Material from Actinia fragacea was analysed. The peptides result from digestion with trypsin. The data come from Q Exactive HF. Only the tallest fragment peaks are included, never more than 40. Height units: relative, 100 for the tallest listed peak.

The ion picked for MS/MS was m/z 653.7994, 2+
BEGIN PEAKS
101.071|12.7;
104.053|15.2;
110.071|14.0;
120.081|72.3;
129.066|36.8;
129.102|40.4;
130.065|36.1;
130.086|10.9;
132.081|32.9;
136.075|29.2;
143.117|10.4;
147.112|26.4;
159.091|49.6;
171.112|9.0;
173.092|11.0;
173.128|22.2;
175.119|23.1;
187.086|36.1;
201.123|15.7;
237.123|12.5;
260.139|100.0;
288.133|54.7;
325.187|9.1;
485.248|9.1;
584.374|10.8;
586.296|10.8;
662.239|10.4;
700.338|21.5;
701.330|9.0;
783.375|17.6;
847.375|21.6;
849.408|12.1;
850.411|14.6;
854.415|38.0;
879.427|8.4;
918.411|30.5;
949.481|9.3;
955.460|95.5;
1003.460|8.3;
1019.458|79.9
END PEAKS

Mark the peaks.
y1 +R = 175.119, y3 +YF = 485.248, y4 +T = 586.296, y5 +N = 700.338, y6 +M[Oxidation] = 847.375, y7 +A = 918.411, y8 +T = 1019.458, b2 +TW = 288.133, y6-CH4SO = 783.375, y7-CH4SO = 854.415, y8-CH4SO = 955.460, a2 = 260.139, int. TA = 173.092, Imm-M = 104.053, Imm-F = 120.081, Imm-Y = 136.075, Imm-W = 159.091

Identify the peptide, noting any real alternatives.
1. TWTAM[Oxidation]NTYFR | 0.99

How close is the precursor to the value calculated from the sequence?
Against the calculated m/z of 653.7979, the error is +2.3 ppm.

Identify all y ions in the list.
y1, y3, y4, y5, y6, y7 and y8.

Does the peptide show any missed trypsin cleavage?
None present.